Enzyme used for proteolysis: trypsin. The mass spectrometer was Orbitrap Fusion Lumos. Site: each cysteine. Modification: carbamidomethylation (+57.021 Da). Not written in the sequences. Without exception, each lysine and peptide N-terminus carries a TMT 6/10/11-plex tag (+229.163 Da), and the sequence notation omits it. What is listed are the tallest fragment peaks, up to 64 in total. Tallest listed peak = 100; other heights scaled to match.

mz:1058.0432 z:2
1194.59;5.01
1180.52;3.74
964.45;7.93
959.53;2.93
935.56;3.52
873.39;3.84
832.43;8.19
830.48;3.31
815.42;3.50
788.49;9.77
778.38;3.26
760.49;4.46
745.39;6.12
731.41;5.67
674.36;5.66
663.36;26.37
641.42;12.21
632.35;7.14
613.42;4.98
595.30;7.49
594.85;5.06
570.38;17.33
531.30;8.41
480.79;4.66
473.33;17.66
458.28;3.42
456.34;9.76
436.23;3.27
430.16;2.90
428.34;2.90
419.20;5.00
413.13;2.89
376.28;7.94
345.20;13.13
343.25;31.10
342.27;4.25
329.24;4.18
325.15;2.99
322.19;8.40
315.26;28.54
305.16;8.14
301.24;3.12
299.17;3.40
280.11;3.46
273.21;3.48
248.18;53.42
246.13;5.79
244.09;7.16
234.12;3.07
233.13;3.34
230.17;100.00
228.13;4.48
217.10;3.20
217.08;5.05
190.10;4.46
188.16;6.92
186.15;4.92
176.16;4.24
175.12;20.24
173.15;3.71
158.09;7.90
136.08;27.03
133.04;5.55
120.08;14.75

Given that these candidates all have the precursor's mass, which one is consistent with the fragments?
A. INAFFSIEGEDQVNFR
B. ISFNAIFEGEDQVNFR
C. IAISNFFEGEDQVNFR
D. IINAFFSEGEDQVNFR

IINAFFSEGEDQVNFR, option D.

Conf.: very high, 99%
Explained peaks: 175.12 y1 | 322.19 y2 | 436.23 y3 | 663.36 y5 | 778.38 y6 | 964.45 y8 | 1180.52 y10 | 343.25 b1 | 456.34 b2 | 570.38 b3 | 641.42 b4 | 788.49 b5 | 935.56 b6 | 158.09 y1-NH3 | 305.16 y2-NH3 | 419.20 y3-NH3 | 315.26 a1 | 428.34 a2 | 613.42 a4 | 760.49 a5 | 299.17 internal-INA | 430.16 internal-GEDQ | 120.08 immonium F | 230.17 tag ion